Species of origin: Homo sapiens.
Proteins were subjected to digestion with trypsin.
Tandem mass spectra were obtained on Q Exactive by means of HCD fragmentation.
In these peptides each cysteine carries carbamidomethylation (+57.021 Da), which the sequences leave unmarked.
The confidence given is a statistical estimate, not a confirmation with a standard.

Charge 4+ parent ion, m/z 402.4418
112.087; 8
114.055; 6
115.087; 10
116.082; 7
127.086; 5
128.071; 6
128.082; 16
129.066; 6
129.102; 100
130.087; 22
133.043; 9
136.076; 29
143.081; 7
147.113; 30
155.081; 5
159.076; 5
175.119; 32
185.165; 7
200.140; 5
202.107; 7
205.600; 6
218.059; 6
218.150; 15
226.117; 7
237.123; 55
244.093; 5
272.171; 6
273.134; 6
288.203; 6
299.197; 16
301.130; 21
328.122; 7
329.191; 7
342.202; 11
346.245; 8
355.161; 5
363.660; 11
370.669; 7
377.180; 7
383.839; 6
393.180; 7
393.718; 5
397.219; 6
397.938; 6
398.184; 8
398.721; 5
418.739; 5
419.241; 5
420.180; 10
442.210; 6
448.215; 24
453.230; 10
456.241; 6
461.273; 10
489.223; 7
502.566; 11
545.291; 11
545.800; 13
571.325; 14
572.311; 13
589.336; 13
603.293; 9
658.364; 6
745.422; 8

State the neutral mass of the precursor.
Subtract 1.00728 from the m/z and multiply the result by 4: 1605.738 Da.

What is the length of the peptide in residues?
Peptide length = 13 residues.

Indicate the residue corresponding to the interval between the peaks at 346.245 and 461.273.
The spacing of 115.028 matches aspartate (D), whose residue mass is 115.027.

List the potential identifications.
TYHYHCGVQDKAK 0.99

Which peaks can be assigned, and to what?
y1 +K (147.113); y2 +A (218.150); y3 +K (346.245); y4 +D (461.273); y5 +Q (589.336); y7 +GV (745.422); y8++ +C (453.230); y10++ +YH (603.293); y11+++ +H (448.215); y12+++ +Y (502.566); y12++++ (377.180); y1-H2O (129.102); y1-NH3 (130.087); y2-H2O (200.140); y5-H2O (571.325); y5-NH3 (572.311); a2 (237.123); p-H2O++++ (397.938); p-NH3++++ (398.184); imm(C(cam)) (133.043); imm(Y) (136.076)